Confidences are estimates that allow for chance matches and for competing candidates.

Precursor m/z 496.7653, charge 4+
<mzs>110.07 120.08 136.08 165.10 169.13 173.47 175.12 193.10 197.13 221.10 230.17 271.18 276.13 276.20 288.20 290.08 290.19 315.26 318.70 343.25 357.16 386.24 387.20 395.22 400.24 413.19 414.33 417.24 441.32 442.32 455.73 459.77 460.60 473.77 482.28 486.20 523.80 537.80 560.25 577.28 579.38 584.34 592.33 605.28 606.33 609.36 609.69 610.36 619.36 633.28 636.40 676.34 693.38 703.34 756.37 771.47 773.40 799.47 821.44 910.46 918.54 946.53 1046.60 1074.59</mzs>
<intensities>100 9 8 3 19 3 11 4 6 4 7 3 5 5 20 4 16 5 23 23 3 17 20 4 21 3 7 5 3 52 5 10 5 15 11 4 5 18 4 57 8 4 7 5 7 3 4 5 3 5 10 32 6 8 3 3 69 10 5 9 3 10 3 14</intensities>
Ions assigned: y1 +R at 175.12, y2 +I at 288.20, y3 +E at 417.24, y4 +C[Carbamidomethyl] at 577.28, y5 +V at 676.34, y6 +P at 773.40, y6++ at 387.20, y7 +H at 910.46, y7++ at 455.73, y11++ at 703.34, b1 +[TMT6plex]-L at 343.25, b2 +V at 442.32, b3 +H at 579.38, b3++ at 290.19, b4 +G at 636.40, b4++ at 318.70, b5 +Y at 799.47, b5++ at 400.24, b6 +F at 946.53, b6++ at 473.77, b7 +Q at 1074.59, b7++ at 537.80, b8++ +H at 606.33, y2-NH3 at 271.18, y4-NH3 at 560.25, y6-NH3 at 756.37, a1 at 315.26, a2 at 414.33, a5 at 771.47, a6 at 918.54, a7 at 1046.60, internal PV-CO at 169.13, internal PV at 197.13, internal FQ at 276.13, internal C[Carbamidomethyl]E at 290.08, internal PVC[Carbamidomethyl] at 357.16, internal FQH at 413.19, internal PVC[Carbamidomethyl]E at 486.20, imm. H at 110.07, imm. F at 120.08, imm. Y at 136.08, tag ion at 230.17
Interpretation: [TMT6plex]-LVHGYFQHPVC[Carbamidomethyl]EIR
Probability: 99%
PTMs: a TMT 6/10/11-plex tag on the N-terminus and carbamidomethylation on C11
Chemical formula: C88[13C]4H139N24[15N]O22S
Precursor error: -1.6 ppm
Bonds covered: 13 of 13
Protein match: Uncharacterized protein (CTHT_0046830, G0S9R3)
Residues the ladder does not order: none

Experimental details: Sample origin: Thermochaetoides thermophila. Sample conditions: strain: CGMCC 3.17990; material: mycelium; medium: CCM medium; time: 3 days growth; temperature: 30, 50 and 55 °C mixed in one TMT set; fraction: 18. Digestion enzyme: trypsin. Measured on Q Exactive Plus (HCD).